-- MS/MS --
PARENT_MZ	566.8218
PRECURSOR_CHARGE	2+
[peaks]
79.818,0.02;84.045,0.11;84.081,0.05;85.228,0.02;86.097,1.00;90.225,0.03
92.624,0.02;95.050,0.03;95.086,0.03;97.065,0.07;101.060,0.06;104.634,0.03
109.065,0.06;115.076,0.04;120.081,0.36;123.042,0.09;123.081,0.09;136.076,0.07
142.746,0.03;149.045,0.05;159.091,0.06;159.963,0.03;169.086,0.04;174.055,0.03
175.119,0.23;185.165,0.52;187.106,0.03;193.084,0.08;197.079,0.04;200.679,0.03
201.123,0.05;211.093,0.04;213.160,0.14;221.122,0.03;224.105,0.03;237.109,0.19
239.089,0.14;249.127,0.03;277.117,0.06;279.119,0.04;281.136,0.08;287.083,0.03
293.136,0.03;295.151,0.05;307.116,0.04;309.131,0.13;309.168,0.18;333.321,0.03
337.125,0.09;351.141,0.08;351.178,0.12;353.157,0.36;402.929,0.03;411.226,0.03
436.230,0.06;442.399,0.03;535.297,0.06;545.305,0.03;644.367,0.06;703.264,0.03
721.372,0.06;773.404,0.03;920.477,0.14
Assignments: 86.097 = Imm-L/I; 185.165 = a2; 120.081 = Imm-F; 175.119 = y1; 920.477 = y8; 213.160 = b2; 84.045 = Imm-E-18; 277.117 = int FE; 644.367 = y6; 773.404 = y7; 545.305 = y5
Possible sequences:
* VIFEVGDVVR (prob. 98%)
PTMs: none; Monoisotopic mass: 1131.6288 Da; Precursor mass error: +0.2 ppm; Share of listed intensity explained: 46%; From protein: Transcription termination/antitermination protein NusG (nusG, A0A521G4Q9); Location: 132-141; Observed mass: 1131.629 Da; Order not fixed by the main ion series: V1-I2, G6-V9

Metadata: Organism of origin: Candidatus Electronema. Sample details: material: freshwater sediment enrichment lysate. Protein digestion was performed with trypsin. Mass spectrometer: Q Exactive. The software merged each recognised isotope cluster into one peak at charge 1.